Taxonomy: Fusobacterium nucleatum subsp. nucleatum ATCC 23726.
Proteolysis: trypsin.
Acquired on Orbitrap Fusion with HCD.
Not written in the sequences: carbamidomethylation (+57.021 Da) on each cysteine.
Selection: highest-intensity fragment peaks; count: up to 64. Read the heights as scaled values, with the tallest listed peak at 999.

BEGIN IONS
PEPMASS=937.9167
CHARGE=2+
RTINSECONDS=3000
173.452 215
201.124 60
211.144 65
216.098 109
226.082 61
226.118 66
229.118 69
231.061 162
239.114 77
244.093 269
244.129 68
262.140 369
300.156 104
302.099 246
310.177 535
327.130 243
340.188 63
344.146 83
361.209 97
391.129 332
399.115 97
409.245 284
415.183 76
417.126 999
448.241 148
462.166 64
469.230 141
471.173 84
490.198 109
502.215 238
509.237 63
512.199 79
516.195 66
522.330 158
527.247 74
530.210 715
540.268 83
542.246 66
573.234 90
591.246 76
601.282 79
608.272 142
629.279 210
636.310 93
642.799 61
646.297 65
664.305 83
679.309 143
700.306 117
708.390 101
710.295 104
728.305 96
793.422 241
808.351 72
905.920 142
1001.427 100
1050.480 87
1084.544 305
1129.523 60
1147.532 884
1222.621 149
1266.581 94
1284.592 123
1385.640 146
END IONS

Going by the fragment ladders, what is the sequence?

Taking the precursor at m/z 937.9167 with its charge of 2+, we get a neutral mass of 1873.819 Da.

y ladder (C-terminus first), start = water + proton (19.018):
y2 262.140: +243.122 = maybe D + K, or R + S; order not shown
y3 361.209: +99.069 = V
y4 448.241: +87.032 = S
y5 608.272: +160.031 = C(+57.02)
y6 679.309: +71.037 = A
y7 808.351: +129.042 = E
y9 1050.480: +242.129 = maybe E + L/I, or K + N; order not shown
y10 1147.532: +97.052 = P
y11 1284.592: +137.060 = H
y12 1385.640: +101.048 = T
Difference between MH+ and the last y ion: 489.19 = residues not identified by this step

The b series is read from the N-terminus and starts from a proton (1.007):
b2 244.093: +243.086 = maybe D + Q, or E + N, or G + W; order not shown
b3 391.129: +147.036 = M(+15.99)
b4 490.198: +99.069 = V
b5 591.246: +101.048 = T
b6 728.305: +137.059 = H

Putting the steps together: <243.086>M[+15.9949]VTHP<242.129>EACSV<243.122>. This is not a full sequence.

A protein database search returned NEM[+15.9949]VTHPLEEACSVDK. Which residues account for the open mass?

Gap 243.086 -> NE (243.086)
Gap 242.129 -> LE (242.127)
Gap 243.122 -> DK (243.122)
Peptide mass: 1873.819 Da (calculated).

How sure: firm
Marked peaks:
m/z 262.14: y2+
m/z 361.21: y3+
m/z 448.24: y4+
m/z 608.27: y5+
m/z 679.31: y6+
m/z 808.35: y7+
m/z 1050.48: y9+
m/z 1147.53: y10+
m/z 1284.59: y11+
m/z 642.80: y11++
m/z 1385.64: y12+
m/z 244.09: b2+
m/z 391.13: b3+
m/z 490.20: b4+
m/z 591.25: b5+
m/z 728.31: b6+
m/z 244.13: y2-H2O+
m/z 1129.52: y10-H2O+
m/z 1266.58: y11-H2O+
m/z 226.08: b2-H2O+
m/z 327.13: b3-CH4SO+
m/z 527.25: b5-CH4SO+
m/z 573.23: b5-H2O+
m/z 664.31: b6-CH4SO+
m/z 710.30: b6-H2O+
m/z 216.10: a2+
m/z 700.31: a6+
m/z 905.92: parent-CH4SO++
m/z 340.19: int. PLE
m/z 462.17: int. CSVD
m/z 469.23: int. PLEE
m/z 540.27: int. PLEEA